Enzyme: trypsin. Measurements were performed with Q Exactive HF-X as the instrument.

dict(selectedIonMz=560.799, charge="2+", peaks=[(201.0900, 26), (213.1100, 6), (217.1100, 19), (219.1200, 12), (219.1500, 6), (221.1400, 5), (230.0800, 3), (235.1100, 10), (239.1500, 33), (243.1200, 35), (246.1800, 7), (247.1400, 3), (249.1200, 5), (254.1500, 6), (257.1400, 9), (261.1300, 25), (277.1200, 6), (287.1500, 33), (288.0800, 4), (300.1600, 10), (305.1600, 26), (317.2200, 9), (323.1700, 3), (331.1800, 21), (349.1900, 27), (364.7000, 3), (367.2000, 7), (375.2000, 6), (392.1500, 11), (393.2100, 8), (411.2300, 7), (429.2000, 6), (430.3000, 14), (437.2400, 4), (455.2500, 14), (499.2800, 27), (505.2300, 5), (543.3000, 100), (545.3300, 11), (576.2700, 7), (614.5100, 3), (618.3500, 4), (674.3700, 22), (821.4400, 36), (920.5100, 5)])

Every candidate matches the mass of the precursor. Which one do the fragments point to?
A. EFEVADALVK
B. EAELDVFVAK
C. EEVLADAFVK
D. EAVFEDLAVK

The answer is D. Matched b and y ion counts: 6 for A, 3 for B, 1 for C and 11 for D.

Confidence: 0.99
Ions assigned: 821.44 -> y(7), 201.09 -> b(2), 674.37 -> y(6), 430.30 -> y(4), 545.33 -> y(5), 300.16 -> b(3), 317.22 -> y(3), 576.27 -> b(5), 411.23 -> y(7) 2+, 246.18 -> y(2), 429.20 -> int EDLA, 505.23 -> int FEDL, 920.51 -> y(8)